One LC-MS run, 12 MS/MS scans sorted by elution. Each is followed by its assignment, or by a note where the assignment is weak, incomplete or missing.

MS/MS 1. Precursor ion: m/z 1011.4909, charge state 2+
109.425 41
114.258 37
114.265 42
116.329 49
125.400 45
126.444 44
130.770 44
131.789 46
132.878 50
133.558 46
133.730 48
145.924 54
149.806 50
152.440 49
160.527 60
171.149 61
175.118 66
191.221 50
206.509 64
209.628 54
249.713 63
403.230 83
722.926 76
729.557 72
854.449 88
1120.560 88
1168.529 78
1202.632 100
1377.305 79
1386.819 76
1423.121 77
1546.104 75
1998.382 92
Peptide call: VVSGSTGWQHEHKADVER (low, 60%)
Peaks accounted for: a2 = 171.149 | y1 = 175.118 | y3 = 403.230 | y7 = 854.449 | y9 = 1120.560 | b11 = 1168.529

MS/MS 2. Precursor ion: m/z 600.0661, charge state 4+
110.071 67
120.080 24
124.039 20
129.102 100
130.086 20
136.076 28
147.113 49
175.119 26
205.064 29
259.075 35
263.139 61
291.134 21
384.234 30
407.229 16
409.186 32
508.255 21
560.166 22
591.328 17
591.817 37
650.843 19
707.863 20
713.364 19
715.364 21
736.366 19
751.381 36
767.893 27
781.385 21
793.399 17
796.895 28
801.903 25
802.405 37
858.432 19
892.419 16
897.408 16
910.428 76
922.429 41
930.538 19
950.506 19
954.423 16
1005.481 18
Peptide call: KVHLM[+15.9949]GLTSNGGVHSSLEHLHK (fairly high, 90%)
Modified residues: oxidation on M5; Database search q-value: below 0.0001
Peaks accounted for: imm. H = 110.071 | y1-H2O = 129.102 | y1-NH3 = 130.086 | y1 = 147.113 | y12++ = 650.843 | y13++ = 707.863 | y14++ = 751.381 | b15++ = 767.893 | y15++ = 801.903 | b16-H2O++ = 802.405 | y8 = 950.506
Likely also present: EM[+15.9949]ADDLVSM[+15.9949]R (2+, m/z 599.76): y1 = 175.119 | y3 = 409.186 | y4 = 508.255 | y6 = 736.366 | y8 = 922.429

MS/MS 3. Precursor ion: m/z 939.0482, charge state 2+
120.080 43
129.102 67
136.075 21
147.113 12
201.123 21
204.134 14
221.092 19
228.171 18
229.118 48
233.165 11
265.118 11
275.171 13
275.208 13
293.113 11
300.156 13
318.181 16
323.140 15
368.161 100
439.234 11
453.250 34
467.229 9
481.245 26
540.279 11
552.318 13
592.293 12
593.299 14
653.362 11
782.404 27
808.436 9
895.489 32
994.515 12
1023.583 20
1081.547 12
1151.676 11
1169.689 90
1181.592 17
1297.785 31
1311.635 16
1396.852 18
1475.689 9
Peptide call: YGFIVKPEANKLEIKK (fairly high, 90%)
Modified residues: none; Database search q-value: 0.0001
Peaks accounted for: imm. F = 120.080 | y1-H2O = 129.102 | imm. Y = 136.075 | y1 = 147.113 | b2 = 221.092 | int(VK) = 228.171 | y2 = 275.208 | int(GFI) = 318.181 | b3 = 368.161 | a4 = 453.250 | b4 = 481.245 | int(PEANK) = 540.279 | int(PEANKL) = 653.362 | y10-H2O = 1151.676 | y10 = 1169.689 | y11 = 1297.785 | y12 = 1396.852

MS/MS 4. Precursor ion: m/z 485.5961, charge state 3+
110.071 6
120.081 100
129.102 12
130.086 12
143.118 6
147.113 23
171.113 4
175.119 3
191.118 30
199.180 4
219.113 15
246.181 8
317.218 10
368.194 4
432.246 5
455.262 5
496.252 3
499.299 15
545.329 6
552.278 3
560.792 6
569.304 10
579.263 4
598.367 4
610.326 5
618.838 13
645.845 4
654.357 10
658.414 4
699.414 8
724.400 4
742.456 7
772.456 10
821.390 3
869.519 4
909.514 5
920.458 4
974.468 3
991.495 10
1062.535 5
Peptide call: FAVNNHNILDAVK (high, 99%)
Modified residues: none; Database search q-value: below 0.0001
Peaks accounted for: imm. H = 110.071 | imm. F = 120.081 | y1-H2O = 129.102 | y1-NH3 = 130.086 | int(AV-CO) = 143.118 | y1 = 147.113 | int(AV) = 171.113 | a2 = 191.118 | b2 = 219.113 | y2 = 246.181 | y3 = 317.218 | y4 = 432.246 | y8++ = 455.262 | y5 = 545.329 | y10++ = 569.304 | y11-NH3++ = 610.326 | y11++ = 618.838 | y12++ = 654.357 | y6 = 658.414 | y7 = 772.456 | y8 = 909.514
Likely also present: VGLTVPLNR (2+, m/z 484.80): y1 = 175.119 | y4 = 499.299 | y5 = 598.367 | y6 = 699.414 | y8 = 869.519

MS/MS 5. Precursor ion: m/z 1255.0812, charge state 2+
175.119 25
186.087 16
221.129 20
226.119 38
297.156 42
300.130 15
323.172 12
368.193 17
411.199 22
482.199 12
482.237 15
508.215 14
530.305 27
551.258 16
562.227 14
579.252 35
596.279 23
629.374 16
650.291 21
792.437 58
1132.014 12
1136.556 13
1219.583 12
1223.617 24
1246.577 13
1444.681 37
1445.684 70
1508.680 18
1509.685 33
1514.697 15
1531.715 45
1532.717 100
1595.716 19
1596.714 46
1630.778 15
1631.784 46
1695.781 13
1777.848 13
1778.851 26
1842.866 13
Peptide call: TFGQETGYTWDNRPMFTQTTK (low, 60%)
Peaks accounted for: a2 = 221.129 | y10 = 1223.617 | prec-NH3++ = 1246.577

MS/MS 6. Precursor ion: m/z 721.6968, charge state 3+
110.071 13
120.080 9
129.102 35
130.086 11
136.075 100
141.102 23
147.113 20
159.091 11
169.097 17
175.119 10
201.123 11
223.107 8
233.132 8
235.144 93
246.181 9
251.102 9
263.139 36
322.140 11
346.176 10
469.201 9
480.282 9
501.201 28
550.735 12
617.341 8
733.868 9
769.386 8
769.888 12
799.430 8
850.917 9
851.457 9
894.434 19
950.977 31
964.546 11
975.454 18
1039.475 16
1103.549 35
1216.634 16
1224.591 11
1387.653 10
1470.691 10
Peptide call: YVLSYASYIKDDQAGGWVK (high, 99%)
Modified residues: none; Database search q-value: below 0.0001
Peaks accounted for: y1-H2O = 129.102 | y1-NH3 = 130.086 | imm. Y = 136.075 | y1 = 147.113 | imm. W = 159.091 | int(LS) = 201.123 | int(SY-CO) = 223.107 | a2 = 235.144 | y2 = 246.181 | int(SY) = 251.102 | b2 = 263.139 | int(SYA) = 322.140 | y6 = 617.341 | y13++ = 733.868 | y14++ = 769.386 | y14++ M+1 = 769.888 | y15++ = 850.917 | y16++ = 894.434 | y17++ = 950.977 | y9 = 975.454 | y10 = 1103.549 | y11 = 1216.634

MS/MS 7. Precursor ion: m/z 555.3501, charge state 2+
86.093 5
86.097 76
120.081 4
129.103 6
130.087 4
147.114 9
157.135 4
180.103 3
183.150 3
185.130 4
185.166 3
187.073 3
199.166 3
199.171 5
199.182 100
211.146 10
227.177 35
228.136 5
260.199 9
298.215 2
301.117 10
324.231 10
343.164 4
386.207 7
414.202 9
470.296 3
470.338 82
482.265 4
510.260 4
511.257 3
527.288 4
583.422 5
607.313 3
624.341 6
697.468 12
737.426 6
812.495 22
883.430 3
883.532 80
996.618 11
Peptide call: LLADNIPLIK (high, 99%)
Modified residues: none; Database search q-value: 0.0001
Peaks accounted for: imm. L/I = 86.097 | y1-H2O = 129.103 | y1-NH3 = 130.087 | y1 = 147.114 | int(LA-CO) = 157.135 | int(IP-CO) = 183.150 | int(LA) = 185.130 | int(AD) = 187.073 | a2 = 199.182 | int(IP) = 211.146 | b2 = 227.177 | int(NI) = 228.136 | y2 = 260.199 | b3 = 298.215 | int(ADN) = 301.117 | int(IPL) = 324.231 | int(DNI) = 343.164 | int(LADN) = 414.202 | y4 = 470.338 | b5-NH3 = 510.260 | b5 = 527.288 | y5 = 583.422 | y6 = 697.468 | b7 = 737.426 | y7 = 812.495 | y8 = 883.532 | y9 = 996.618

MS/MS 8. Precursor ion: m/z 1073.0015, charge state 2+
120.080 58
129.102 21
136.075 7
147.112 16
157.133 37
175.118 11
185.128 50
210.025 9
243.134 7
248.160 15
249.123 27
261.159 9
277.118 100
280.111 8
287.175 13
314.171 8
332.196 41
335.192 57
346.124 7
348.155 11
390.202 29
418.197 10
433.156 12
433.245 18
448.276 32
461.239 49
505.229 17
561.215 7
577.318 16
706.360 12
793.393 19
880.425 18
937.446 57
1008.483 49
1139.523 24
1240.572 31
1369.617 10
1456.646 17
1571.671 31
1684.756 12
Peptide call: AIFEIDSETMAGSSEEISTK (high, 99%)
Modified residues: none; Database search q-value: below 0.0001
Peaks accounted for: imm. F = 120.080 | y1-H2O = 129.102 | y1 = 147.112 | a2 = 157.133 | b2 = 185.128 | int(EI) = 243.134 | y2 = 248.160 | int(FE-CO) = 249.123 | int(IF) = 261.159 | int(FE) = 277.118 | b3 = 332.196 | y3 = 335.192 | int(SEE) = 346.124 | int(IFE) = 390.202 | int(DSET) = 433.156 | a4 = 433.245 | y4 = 448.276 | b4 = 461.239 | int(FEID) = 505.229 | y5 = 577.318 | y6 = 706.360 | y7 = 793.393 | y8 = 880.425 | y9 = 937.446 | y10 = 1008.483 | y11 = 1139.523 | y12 = 1240.572 | y13 = 1369.617 | y14 = 1456.646 | y15 = 1571.671 | y16 = 1684.756

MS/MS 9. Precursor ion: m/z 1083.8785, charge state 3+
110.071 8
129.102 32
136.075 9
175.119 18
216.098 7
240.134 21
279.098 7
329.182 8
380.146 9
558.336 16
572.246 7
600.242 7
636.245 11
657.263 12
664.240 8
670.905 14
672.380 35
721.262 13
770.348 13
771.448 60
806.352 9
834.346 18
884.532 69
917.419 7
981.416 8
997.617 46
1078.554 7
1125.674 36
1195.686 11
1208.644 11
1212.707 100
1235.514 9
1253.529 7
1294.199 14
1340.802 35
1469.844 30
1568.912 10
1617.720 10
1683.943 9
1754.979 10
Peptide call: YDTM[+15.9949]HGIFNGTIEADVEKSQLIVNGNVIR (high, 99%)
Modified residues: oxidation on M4; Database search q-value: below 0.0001
Peaks accounted for: imm. H = 110.071 | imm. Y = 136.075 | y1 = 175.119 | int(SQ) = 216.098 | b2 = 279.098 | int(SQL) = 329.182 | b3 = 380.146 | y5 = 558.336 | b5-CH4SO = 600.242 | a5 = 636.245 | b6-CH4SO = 657.263 | b5 = 664.240 | y12++ = 670.905 | y6 = 672.380 | b6 = 721.262 | b7-CH4SO = 770.348 | y7 = 771.448 | a7 = 806.352 | b7 = 834.346 | y8 = 884.532 | b8-CH4SO = 917.419 | b8 = 981.416 | y9 = 997.617 | y10 = 1125.674 | y11-NH3 = 1195.686 | y22++ = 1208.644 | y11 = 1212.707 | b11-H2O = 1235.514 | b11 = 1253.529 | y12 = 1340.802 | y13 = 1469.844 | y14 = 1568.912 | b15-CH4SO = 1617.720 | y15 = 1683.943 | y16 = 1754.979

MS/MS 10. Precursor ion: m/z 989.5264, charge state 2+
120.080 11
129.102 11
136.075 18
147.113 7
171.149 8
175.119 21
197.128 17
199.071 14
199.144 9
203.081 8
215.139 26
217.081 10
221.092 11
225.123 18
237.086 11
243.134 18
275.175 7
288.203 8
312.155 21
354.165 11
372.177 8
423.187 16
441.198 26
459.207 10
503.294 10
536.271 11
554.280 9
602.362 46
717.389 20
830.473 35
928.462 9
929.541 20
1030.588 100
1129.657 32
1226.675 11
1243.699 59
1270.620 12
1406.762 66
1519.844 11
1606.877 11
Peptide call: EIESLYNVTVLDVNTIR (high, 99%)
Modified residues: none; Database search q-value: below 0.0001
Peaks accounted for: imm. Y = 136.075 | y1 = 175.119 | int(ES-H2O) = 199.071 | a2 = 215.139 | int(ES) = 217.081 | b2-H2O = 225.123 | b2 = 243.134 | y2 = 288.203 | b3-H2O = 354.165 | b3 = 372.177 | b4-H2O = 441.198 | b4 = 459.207 | y4 = 503.294 | b5-H2O = 554.280 | y5 = 602.362 | y6 = 717.389 | y7 = 830.473 | y8 = 929.541 | y9 = 1030.588 | y10 = 1129.657 | y11-NH3 = 1226.675 | y11 = 1243.699 | y12 = 1406.762 | y13 = 1519.844 | y14 = 1606.877

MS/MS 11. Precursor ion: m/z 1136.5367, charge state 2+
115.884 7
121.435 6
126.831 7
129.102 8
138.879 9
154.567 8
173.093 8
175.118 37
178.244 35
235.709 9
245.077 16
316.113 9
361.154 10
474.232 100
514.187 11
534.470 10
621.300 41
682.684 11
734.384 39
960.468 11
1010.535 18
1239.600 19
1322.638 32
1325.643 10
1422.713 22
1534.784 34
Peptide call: EDAMGGILVM[+15.9949]NDYILFPSDR (medium, 70%); or EDAM[+15.9949]GGILVMNDYILFPSDR (very low, 20%)
Positional isomers that this scan does not fully resolve.
Peaks accounted for (top candidate): y1 = 175.118 | b2 = 245.077 | b3 = 316.113 | int(VM[+15.9949]N) = 361.154 | y4 = 474.232 | y5 = 621.300 | y6 = 734.384 | y8 = 1010.535 | y10 = 1239.600 | y11-CH4SO = 1322.638 | y13-CH4SO = 1534.784

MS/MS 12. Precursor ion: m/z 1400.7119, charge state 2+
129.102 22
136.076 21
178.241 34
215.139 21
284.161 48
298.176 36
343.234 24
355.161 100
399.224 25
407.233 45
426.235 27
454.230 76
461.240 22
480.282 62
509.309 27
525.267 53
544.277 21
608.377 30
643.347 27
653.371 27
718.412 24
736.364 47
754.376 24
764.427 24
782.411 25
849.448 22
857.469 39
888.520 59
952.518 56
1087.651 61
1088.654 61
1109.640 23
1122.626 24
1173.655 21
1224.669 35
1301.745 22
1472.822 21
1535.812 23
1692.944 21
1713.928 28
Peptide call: VTTLTYTIDEQGLQDAVGLEFVM[+15.9949]LK (fairly high, 90%)
Modified residues: oxidation on M23; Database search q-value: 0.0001
Peaks accounted for: y1-H2O = 129.102 | imm. Y = 136.076 | b3-H2O = 284.161 | y3-CH4SO = 343.234 | y3 = 407.233 | y5 = 653.371 | y6-CH4SO = 718.412 | y6 = 782.411 | y8-CH4SO = 888.520 | y8 = 952.518 | y10 = 1122.626 | y11-CH4SO = 1173.655 | y14 = 1535.812

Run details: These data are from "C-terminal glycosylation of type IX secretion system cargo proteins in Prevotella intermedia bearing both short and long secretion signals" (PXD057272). Species: Prevotella intermedia ATCC 25611 = DSM 20706. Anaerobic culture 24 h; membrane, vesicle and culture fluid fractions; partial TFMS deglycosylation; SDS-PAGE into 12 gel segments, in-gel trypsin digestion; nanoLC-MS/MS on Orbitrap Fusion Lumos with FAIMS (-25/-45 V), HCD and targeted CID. Experimental condition: strain: ATCC 25611; medium: brain-heart infusion and tryptic soy broth with hemin, vitamin K and cysteine; time: 24 h growth. Proteins were digested with trypsin. The mass spectrometer was Orbitrap Fusion Lumos.